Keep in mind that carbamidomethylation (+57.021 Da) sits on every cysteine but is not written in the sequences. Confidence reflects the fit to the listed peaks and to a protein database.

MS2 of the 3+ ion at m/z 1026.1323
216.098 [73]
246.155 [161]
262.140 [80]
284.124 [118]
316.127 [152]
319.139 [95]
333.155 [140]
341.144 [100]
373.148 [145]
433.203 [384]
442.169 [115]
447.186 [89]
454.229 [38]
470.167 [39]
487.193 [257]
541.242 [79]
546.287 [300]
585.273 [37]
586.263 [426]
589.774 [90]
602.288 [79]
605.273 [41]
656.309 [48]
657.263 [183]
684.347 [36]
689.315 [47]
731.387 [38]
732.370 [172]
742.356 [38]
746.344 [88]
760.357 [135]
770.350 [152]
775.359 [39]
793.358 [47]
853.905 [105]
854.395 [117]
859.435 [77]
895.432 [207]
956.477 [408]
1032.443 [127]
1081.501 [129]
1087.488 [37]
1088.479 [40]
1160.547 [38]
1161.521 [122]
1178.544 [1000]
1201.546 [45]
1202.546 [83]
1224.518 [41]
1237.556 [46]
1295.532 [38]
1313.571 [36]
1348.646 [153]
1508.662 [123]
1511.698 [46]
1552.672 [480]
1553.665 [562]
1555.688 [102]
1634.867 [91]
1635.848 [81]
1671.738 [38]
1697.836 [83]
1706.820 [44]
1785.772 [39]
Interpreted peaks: 262.140 y2 +DK, 433.203 y4 +GN, 546.287 y5 +L, 732.370 y6 +W, 895.432 y7 +Y, 1081.501 y9 +GE, 541.242 y9(2+), 1178.544 y10 +P, 589.774 y10(2+), 1348.646 y12 +GL, 1508.662 y13 +C, 1671.738 y14 +Y, 1785.772 y15 +N, 1201.546 y21(2+), 333.155 b3 +QGF, 775.359 b8, 1160.547 y10-18, 1161.521 y10-17, 746.344 y13-17(2+), 316.127 b3-17, 373.148 b4-17, 487.193 b5-17, 585.273 b6-18, 586.263 b6-17, 656.309 b7-18, 1087.488 b11-18, 1088.479 b11-17, 1313.571 b24-17(2+), 216.098 int TN, 284.124 int PGE, 319.139 int FGN, 447.186 int PGEY
ID: QGFGNVATNTDGKNYCGLPGEYWLGNDK selected as M+1 (confidence 0.85); alternatively something else (confidence 0.15)
PTMs: only the fixed ones | Formula: C134H195N37O45S | Theoretical neutral mass: 3074.3828 Da | Share of listed intensity explained: 56% | Protein match: Fibrinogen beta chain (FGB, P02675) | Measured neutral mass: 3075.375 Da (M+1 peak) | Order not shown by the fragments: Q1-F3, G4-A7, N9-K13, G17-L18, G20-E21, G25-N26, D27-K28

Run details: The analysed material came from Homo sapiens. Experimental condition: clinical group: rheumatoid arthritis; material: CD56+ NK cells; treatment: tocilizumab; time: 4 months; method: LC-MS/MS Q Exactive. For digestion, trypsin was used. How were the ions fragmented? By HCD.